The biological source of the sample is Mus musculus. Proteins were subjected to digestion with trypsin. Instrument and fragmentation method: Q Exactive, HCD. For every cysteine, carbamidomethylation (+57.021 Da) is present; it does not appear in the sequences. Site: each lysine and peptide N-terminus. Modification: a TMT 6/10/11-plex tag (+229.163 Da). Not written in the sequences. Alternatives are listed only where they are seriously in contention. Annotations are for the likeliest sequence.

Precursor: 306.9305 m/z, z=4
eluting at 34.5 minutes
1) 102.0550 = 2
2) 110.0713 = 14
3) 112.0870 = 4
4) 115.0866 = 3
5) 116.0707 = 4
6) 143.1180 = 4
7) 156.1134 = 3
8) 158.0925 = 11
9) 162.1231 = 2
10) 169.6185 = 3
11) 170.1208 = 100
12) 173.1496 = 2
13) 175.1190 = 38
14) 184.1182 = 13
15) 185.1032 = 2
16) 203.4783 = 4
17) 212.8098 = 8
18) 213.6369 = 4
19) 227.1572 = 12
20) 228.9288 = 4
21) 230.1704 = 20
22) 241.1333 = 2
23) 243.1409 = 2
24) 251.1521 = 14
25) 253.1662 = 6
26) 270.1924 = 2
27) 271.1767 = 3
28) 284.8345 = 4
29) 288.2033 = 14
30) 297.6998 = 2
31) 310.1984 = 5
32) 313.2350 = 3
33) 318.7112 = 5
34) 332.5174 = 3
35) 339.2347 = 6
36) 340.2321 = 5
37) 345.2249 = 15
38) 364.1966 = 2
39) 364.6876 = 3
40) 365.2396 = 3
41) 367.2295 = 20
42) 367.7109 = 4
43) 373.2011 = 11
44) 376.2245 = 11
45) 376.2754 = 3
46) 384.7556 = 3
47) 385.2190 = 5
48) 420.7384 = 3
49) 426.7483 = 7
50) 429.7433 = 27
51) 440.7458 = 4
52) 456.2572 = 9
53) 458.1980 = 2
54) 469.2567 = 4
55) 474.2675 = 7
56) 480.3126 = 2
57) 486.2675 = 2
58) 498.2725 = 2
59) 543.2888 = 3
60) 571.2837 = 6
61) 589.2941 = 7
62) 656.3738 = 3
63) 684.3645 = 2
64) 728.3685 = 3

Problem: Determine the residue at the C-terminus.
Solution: That is arginine (R).

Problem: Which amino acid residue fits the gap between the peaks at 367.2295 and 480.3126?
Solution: Taking the difference yields 113.0831, in agreement with leucine or isoleucine (L/I), residue mass 113.0841.

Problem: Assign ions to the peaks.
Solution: y1 +R = 175.1190, y2 +L = 288.2033, y3 +G = 345.2249, y4 +E = 474.2675, y5 +D = 589.2941, y6^2 +R = 373.2011, y7^2 +L = 429.7433, b1 +H = 367.2295, b1^2 = 184.1182, b2 +L = 480.3126, b3^2 +R = 318.7112, b3^3 = 212.8098, b4^2 +D = 376.2245, b4^3 = 251.1521, b5^2 +E = 440.7458, b6^2 +G = 469.2567, y1-NH3 = 158.0925, y2-H2O = 270.1924, y2-NH3 = 271.1767, y4-H2O = 456.2572, y5-H2O = 571.2837, y6-NH3 = 728.3685, y6-H2O^2 = 364.1966, y6-NH3^2 = 364.6876, y7-H2O^2 = 420.7384, b3-NH3^2 = 310.1984, b4-NH3^2 = 367.7109, a1 = 339.2347, int LRD = 385.2190, int RDEG = 458.1980, imm. E = 102.0550, imm. H = 110.0713, imm. R-NH3 = 112.0870, intact tag = 230.1704

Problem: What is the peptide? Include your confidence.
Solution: HLRDEGLR
Confidence: very high

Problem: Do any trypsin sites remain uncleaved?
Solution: 1, C-terminal to R3.

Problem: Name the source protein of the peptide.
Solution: Vesicle-associated membrane protein-associated protein A (Vapa, Q9WV55), residues 195 to 202.

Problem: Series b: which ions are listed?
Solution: b1, b2, b3, b4, b5 and b6.